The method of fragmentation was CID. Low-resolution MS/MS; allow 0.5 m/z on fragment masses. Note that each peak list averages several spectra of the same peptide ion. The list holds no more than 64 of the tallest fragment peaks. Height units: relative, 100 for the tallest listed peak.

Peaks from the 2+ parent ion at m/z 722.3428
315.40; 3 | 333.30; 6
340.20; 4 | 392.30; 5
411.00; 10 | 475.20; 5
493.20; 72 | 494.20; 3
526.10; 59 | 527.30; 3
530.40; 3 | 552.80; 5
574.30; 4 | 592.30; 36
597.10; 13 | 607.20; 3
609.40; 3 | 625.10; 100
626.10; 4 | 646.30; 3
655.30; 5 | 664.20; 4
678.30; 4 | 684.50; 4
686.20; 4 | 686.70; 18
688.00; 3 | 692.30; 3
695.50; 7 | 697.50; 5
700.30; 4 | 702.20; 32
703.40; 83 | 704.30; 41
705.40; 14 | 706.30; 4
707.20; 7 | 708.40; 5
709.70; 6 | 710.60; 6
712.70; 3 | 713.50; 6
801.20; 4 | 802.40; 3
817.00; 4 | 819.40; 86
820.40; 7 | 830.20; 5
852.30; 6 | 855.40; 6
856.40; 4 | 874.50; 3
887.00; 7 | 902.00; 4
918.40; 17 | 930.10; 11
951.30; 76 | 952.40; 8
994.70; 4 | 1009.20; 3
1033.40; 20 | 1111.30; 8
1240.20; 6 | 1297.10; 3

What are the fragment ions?
493.20: y4, 592.30: y5, 819.40: y7, 918.40: y8, 1033.40: y9, 552.80: y10^2+, 340.20: b3, 411.00: b4, 526.10: b5, 625.10: b6, 852.30: b8, 951.30: b9, 1111.30: b10, 475.20: y4-H2O, 801.20: y7-H2O, 607.20: b6-H2O, 707.20: b7-NH3, 597.10: a6, 494.20: y4 isotope, 626.10: b6 isotope, 820.40: y7 isotope, 952.40: b9 isotope

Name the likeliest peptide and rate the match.
Q(-17.03)DLADVVQVC(+57.02)EGK
Posterior probability: 99%

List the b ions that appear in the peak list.
b3, b4, b5, b6, b8, b9 and b10.

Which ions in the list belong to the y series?
y4, y5, y7, y8, y9 and y10.

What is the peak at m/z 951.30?
m/z 951.30 is due to b9, that is, the first 9 residues (QDLADVVQV), charge 1+.